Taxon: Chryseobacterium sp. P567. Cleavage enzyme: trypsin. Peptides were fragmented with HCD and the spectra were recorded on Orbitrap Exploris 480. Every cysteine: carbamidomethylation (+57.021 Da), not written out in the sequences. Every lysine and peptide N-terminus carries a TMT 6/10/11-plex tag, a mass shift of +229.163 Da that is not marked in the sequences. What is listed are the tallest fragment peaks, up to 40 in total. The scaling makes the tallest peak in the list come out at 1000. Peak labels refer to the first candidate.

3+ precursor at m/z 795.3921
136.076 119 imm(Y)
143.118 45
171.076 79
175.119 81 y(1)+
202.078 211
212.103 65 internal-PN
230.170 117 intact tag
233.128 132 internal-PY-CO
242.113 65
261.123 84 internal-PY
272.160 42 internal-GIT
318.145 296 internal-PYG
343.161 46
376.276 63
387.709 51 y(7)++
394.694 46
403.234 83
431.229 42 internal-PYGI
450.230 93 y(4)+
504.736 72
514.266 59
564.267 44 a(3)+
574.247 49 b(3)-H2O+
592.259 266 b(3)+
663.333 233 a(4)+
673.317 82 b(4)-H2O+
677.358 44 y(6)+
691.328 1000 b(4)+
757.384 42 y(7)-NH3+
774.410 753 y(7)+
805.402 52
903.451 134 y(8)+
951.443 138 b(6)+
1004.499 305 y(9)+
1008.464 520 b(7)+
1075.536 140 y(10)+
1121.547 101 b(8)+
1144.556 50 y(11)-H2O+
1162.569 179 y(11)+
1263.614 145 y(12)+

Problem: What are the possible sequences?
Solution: N[Deamidated]CSVPYGITSATEPNISSTR
Estimated confidence: 95%

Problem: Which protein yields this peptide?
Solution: Linear amide C-N hydrolase (EG352_09900, A0A5R9PIZ6, Chryseobacterium indologenes), residues 261 to 280 (not unique: other genes encoding it, 1).

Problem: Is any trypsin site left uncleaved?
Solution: It has none.